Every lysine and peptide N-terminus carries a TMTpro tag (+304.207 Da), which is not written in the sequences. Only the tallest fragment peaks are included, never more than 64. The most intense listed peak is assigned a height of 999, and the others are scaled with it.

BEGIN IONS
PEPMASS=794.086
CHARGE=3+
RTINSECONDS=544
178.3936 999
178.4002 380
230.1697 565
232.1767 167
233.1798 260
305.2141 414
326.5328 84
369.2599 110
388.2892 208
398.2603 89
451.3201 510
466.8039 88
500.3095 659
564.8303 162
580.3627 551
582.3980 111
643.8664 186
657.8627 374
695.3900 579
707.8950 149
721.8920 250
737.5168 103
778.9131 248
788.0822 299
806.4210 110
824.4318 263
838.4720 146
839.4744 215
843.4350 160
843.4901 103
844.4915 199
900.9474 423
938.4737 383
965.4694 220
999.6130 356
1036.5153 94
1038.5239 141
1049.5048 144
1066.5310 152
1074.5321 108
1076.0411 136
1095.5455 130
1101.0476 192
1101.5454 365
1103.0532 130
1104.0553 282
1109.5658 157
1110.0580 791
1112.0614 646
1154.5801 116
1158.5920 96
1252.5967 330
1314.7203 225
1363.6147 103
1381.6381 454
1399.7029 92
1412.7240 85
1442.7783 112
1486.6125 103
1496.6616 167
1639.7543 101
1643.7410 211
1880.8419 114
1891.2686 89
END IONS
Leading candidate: KFDEGEQNEDEK
Confidence: confident
Cleavages seen: 10 of 11; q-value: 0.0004; From protein: M-phase phosphoprotein 6 homolog (MPP6, P53725); Residues: 128-139; Species: Saccharomyces cerevisiae
Assignments:
* 305.2141 = whole tag
* 369.2599 = b1^2
* 451.3201 = y1
* 500.3095 = b3^2
* 564.8303 = b4^2
* 580.3627 = y2
* 657.8627 = b6^2
* 695.3900 = y3
* 721.8920 = b7^2
* 737.5168 = b1
* 778.9131 = b8^2
* 788.0822 = precursor-H2O^3
* 806.4210 = y4-H2O
* 824.4318 = y4
* 843.4350 = b9^2
* 900.9474 = b10^2
* 938.4737 = y5
* 965.4694 = b11^2
* 999.6130 = b3
* 1049.5048 = y6-NH3
* 1066.5310 = y6
* 1252.5967 = y8
* 1314.7203 = b6
* 1381.6381 = y9
* 1442.7783 = b7
* 1496.6616 = y10
* 1643.7410 = y11

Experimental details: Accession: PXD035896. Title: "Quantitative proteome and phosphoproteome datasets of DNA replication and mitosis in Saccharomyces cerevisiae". Derived from Saccharomyces cerevisiae. Proteolysis: trypsin. The fragmentation method was HCD.